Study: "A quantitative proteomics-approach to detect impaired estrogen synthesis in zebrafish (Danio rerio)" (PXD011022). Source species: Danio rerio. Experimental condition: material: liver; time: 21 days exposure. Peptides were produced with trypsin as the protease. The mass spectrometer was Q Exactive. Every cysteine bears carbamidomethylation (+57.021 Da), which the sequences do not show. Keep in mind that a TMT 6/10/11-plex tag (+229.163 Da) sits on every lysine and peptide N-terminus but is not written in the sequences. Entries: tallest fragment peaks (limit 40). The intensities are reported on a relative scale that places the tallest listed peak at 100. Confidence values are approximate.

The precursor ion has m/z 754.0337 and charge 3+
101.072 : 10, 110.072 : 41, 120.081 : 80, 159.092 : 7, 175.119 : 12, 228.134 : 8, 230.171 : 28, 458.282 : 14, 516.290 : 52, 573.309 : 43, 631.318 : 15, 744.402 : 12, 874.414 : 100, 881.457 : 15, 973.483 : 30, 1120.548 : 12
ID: DLDWDVFMQHIDGAVNR
Probability: 99%
Could also be: n/a
Formula: C97[13C]4H151N26[15N]O30S | Calculated monoisotopic mass: 2259.0945 Da | Error: -6.8 ppm | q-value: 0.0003 | Source protein: Sarcosine dehydrogenase, mitochondrial isoform X1 (sardh, A0AC58GJ37) | Protein's organism: Danio rerio | Precursor neutral mass: 2259.079 Da | Stretches of unproven order: D1-L2, W4-D5, M8-Q9, G13-N16
Fragment matches:
- 175.119: y1
- 516.290: y5
- 631.318: y6
- 744.402: y7
- 881.457: y8
- 458.282: b2
- 573.309: b3
- 874.414: b5
- 973.483: b6
- 1120.548: b7
- 228.134: int(GAV)
- 101.072: Imm-Q
- 110.072: Imm-H
- 120.081: Imm-F
- 159.092: Imm-W
- 230.171: intact tag